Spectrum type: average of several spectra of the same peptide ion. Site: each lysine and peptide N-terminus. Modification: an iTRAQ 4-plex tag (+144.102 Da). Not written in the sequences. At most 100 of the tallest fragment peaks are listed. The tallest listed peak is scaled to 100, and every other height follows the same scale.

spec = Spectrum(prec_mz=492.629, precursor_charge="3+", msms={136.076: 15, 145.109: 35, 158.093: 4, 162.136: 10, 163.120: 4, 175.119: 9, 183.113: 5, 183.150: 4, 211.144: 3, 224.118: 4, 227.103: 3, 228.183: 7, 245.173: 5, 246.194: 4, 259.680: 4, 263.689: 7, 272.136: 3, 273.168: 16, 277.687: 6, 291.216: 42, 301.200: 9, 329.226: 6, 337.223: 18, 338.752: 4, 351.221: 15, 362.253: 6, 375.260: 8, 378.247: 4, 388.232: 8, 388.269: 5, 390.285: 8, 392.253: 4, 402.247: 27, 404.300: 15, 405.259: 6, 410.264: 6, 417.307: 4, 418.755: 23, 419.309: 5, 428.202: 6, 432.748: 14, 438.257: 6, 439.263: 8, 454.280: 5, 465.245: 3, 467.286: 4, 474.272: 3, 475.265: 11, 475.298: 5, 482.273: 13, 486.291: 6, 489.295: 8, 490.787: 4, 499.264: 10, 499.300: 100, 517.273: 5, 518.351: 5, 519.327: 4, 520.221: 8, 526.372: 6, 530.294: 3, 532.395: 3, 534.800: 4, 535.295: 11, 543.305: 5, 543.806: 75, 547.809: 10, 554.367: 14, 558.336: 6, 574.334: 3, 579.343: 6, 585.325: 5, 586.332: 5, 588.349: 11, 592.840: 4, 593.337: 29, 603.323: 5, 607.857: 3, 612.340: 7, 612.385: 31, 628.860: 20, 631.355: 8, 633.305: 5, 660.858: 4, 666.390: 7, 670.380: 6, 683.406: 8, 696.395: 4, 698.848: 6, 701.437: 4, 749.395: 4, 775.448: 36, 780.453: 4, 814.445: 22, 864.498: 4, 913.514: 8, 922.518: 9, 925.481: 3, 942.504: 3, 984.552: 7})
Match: KHFYLPLNR (99%)
Molecular formula: C65[13C]6H110N18[15N]2O14
Intensity explained: 35%
Residues whose order the peaks leave open: L7-N8
Annotated peaks:
ion	m/z
y1	175.12
y3	402.25
y4	499.30
y5	612.39
y6	775.45
y7	922.52
y8(2+)	530.29
b1	417.31
b2	554.37
b2(2+)	277.69
b3	701.44
b3(2+)	351.22
b4	864.50
b4(2+)	432.75
b5(2+)	489.30
y1-NH3	158.09
y2-NH3	272.14
y4-NH3	482.27
a2	526.37
imm Y	136.08
tag ion	145.11

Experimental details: Species: Plasmodium falciparum. Precursor fragmentation: HCD.